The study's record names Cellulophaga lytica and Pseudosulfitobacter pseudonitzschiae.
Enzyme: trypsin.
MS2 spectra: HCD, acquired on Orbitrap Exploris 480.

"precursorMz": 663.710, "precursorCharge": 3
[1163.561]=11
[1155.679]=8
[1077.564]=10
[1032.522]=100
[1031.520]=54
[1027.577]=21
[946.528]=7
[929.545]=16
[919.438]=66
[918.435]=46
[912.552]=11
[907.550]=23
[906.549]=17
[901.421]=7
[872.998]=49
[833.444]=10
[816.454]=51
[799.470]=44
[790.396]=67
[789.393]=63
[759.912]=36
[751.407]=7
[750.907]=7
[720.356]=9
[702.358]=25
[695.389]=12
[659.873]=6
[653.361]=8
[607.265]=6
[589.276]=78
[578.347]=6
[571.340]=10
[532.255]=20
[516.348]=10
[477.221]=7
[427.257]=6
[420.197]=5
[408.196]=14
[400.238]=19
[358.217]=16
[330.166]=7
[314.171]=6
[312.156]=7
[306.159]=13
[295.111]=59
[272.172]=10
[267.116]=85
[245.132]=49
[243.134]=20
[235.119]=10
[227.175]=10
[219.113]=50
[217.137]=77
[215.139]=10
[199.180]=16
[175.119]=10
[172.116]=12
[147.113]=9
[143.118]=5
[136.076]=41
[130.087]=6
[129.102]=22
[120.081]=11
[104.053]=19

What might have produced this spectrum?
MLIIEAYKDLPADKAGLK
Certainty: 0.99
Not ruled out: n/a

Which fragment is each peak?
147.113 is y1, 516.348 is y5, 799.470 is y8, 400.238 is y8 2+, 912.552 is y9, 1027.577 is y10, 1155.679 is y11, 578.347 is y11 2+, 659.873 is y12 2+, 695.389 is y13 2+, 759.912 is y14 2+, 816.454 is y15 2+, 872.998 is y16 2+, 929.545 is y17 2+, 245.132 is b2, 358.217 is b3, 1077.564 is b9, 129.102 is y1-H2O, 130.087 is y1-NH3, 750.907 is y14-H2O 2+, 751.407 is y14-NH3 2+, 653.361 is b6-H2O, 217.137 is a2, 314.171 is IEA internal, 427.257 is IIEA internal, 104.053 is imm M, 136.076 is imm Y
Looks chimeric with: YMLESIGPEMR/2 at m/z 663.32, with 175.119 is y1, 295.111 is b2, 306.159 is y2, 408.196 is b3, 532.255 is y4, 589.276 is y5, 702.358 is y6, 789.393 is y7, 918.435 is y8, 1031.520 is y9